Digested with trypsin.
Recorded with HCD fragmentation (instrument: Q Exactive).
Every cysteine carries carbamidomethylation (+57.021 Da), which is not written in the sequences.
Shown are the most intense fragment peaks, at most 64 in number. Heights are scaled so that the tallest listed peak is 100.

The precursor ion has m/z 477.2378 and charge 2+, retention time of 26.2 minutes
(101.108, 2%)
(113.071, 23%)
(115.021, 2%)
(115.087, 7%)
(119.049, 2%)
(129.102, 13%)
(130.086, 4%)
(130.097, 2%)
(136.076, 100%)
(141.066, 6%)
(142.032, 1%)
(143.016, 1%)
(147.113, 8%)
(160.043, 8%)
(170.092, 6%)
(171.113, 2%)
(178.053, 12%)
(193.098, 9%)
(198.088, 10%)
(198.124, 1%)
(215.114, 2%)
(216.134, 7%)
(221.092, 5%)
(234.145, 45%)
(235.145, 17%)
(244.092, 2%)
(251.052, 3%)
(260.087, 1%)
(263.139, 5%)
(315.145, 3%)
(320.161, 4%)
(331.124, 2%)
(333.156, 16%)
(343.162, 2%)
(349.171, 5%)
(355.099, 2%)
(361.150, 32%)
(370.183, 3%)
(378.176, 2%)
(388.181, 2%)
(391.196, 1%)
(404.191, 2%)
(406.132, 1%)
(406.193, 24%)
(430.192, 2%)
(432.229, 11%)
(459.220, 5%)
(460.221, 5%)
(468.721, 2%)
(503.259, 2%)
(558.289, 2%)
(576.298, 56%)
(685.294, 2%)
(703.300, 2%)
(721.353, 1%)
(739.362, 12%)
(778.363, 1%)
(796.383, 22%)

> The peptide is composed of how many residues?
The peptide has 9 residues.

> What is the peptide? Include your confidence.
R(cit)GYVAGDSK
Probability correct: 90%

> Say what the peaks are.
- immonium K, 101.108
- y1-H2O, 129.102
- y1-NH3, 130.086
- a1, 130.097
- immonium Y, 136.076
- y1, 147.113
- internal VA, 171.113
- internal GY-CO, 193.098
- b2-NH3, 198.088
- b2, 215.114
- y2-H2O, 216.134
- internal GY, 221.092
- y2, 234.145
- internal YV-CO, 235.145
- internal AGD, 244.092
- internal GDS, 260.087
- internal YV, 263.139
- internal GYV, 320.161
- internal AGDS, 331.124
- internal VAGD, 343.162
- y3, 349.171
- b3-NH3, 361.150
- y7++, 370.183
- b3, 378.176
- y4-H2O, 388.181
- internal GYVA, 391.196
- y4, 406.193
- y5-H2O, 459.220
- b4-NH3, 460.221
- parent-NH3++, 468.721
- y6-H2O, 558.289
- y6, 576.298
- b7-NH3, 703.300
- y7-H2O, 721.353
- y7, 739.362
- y8, 796.383

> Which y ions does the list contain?
y1, y2, y3, y4, y6, y7 and y8.

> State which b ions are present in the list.
b2 and b3.

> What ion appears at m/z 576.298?
The peak at m/z 576.298 belongs to y6, i.e. the last 6 residues (VAGDSK), charge 1+.